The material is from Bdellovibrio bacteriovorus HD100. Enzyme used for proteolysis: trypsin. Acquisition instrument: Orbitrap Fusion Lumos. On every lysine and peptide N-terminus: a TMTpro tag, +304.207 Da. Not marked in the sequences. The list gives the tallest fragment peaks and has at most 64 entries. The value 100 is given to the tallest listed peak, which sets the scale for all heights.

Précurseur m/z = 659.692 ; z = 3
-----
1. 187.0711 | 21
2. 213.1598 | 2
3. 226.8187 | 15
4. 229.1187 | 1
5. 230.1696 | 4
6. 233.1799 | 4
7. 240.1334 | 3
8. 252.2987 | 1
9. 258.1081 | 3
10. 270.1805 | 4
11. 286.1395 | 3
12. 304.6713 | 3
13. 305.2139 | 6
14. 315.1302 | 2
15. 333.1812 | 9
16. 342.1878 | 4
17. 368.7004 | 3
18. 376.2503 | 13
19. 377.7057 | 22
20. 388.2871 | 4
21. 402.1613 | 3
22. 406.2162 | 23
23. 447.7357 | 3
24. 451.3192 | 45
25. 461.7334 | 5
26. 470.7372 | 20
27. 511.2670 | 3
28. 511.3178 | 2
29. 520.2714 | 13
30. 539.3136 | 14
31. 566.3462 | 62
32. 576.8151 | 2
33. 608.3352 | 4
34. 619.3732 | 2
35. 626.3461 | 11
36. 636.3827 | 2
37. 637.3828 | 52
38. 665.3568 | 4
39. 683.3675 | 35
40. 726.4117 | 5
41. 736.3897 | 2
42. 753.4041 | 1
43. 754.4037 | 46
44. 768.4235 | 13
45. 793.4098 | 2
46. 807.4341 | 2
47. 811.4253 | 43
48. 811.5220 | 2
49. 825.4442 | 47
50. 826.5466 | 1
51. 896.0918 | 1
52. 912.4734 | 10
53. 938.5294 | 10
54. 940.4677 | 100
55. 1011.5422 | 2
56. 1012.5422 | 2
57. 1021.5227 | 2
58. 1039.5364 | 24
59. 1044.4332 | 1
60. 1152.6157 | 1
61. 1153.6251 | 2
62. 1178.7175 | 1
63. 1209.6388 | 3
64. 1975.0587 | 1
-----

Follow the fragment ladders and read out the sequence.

The neutral mass is 1976.054 Da for the 3+ precursor at m/z 659.692.

y ladder from the C-terminus, baseline water + proton = 19.018:
y1 451.3192: +432.3014 = K(+304.21)
y2 566.3462: +115.0270 = D
y3 637.3828: +71.0366 = A
y4 768.4235: +131.0407 = M
y5 825.4442: +57.0207 = G
y6 938.5294: +113.0852 = L/I
End of the y ladder to MH+: 1038.53 = an unresolved gap

Stepping through the b ions from the N-terminus, beginning from a proton (1.007):
b1 376.2503: +375.2430 = A with the terminal +304.21
b2 539.3136: +163.0633 = Y
b3 626.3461: +87.0325 = S
b4 683.3675: +57.0214 = G
b5 754.4037: +71.0362 = A
b6 811.4253: +57.0216 = G
b7 940.4677: +129.0424 = E
b8 1039.5364: +99.0687 = V
b9 1152.6157: +113.0793 = L/I
b10 1209.6388: +57.0231 = G

It matches AYSGAGEVLGMADK, which is 1976.053 Da by calculation. These steps cannot tell L from I.

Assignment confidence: high
Peak annotations: 187.0711 (int. GE), 213.1598 (int. VL), 229.1187 (int. EV), 258.1081 (int. AGE), 270.1805 (int. VLG), 286.1395 (int. GEV), 305.2139 (whole tag), 315.1302 (int. GAGE), 376.2503 (b1), 451.3192 (y1), 511.3178 (a2), 539.3136 (b2), 566.3462 (y2), 608.3352 (b3-H2O), 619.3732 (y3-H2O), 626.3461 (b3), 637.3828 (y3), 665.3568 (b4-H2O), 683.3675 (b4), 726.4117 (a5), 736.3897 (b5-H2O), 754.4037 (b5), 768.4235 (y4), 793.4098 (b6-H2O), 807.4341 (y5-H2O), 811.4253 (b6), 825.4442 (y5), 912.4734 (a7), 938.5294 (y6), 940.4677 (b7), 1011.5422 (a8), 1012.5422 (a8 M+1), 1021.5227 (b8-H2O), 1039.5364 (b8), 1152.6157 (b9), 1153.6251 (b9 M+1), 1209.6388 (b10)